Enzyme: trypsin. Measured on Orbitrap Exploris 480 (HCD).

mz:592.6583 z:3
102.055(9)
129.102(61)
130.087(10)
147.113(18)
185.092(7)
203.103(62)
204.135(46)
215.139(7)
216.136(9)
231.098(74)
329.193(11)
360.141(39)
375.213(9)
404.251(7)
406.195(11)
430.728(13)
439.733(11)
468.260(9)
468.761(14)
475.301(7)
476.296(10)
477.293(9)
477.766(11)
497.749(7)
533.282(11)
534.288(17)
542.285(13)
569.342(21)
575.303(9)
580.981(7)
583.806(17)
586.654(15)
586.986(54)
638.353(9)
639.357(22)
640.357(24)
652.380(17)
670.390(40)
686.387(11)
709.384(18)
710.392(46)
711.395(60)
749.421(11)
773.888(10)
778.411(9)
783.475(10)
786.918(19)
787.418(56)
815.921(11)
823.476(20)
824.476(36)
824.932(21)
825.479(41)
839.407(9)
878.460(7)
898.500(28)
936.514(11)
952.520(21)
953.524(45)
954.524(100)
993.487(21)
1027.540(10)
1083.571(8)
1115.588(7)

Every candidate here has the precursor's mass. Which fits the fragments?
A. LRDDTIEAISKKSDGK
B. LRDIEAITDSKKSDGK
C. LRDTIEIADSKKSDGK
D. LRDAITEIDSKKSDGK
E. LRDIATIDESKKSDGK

Best fit: E
The b and y ions that match come to 8 for A, 9 for B, 8 for C, 10 for D and 15 for E.

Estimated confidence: very strong, 99%
What each peak is: [(102.055, "immonium E"), (129.102, "y1-H2O"), (130.087, "y1-NH3"), (147.113, "y1"), (204.135, "y2"), (375.213, "y7++"), (406.195, "y4"), (430.728, "y8-H2O++"), (439.733, "y8++"), (534.288, "y5"), (569.342, "b5"), (586.654, "p-H2O+++"), (586.986, "p-NH3+++"), (652.380, "b6-H2O"), (670.390, "b6"), (749.421, "y7"), (778.411, "b14-NH3++"), (783.475, "b7"), (786.918, "b14++"), (878.460, "y8"), (898.500, "b8"), (993.487, "y9"), (1027.540, "b9")]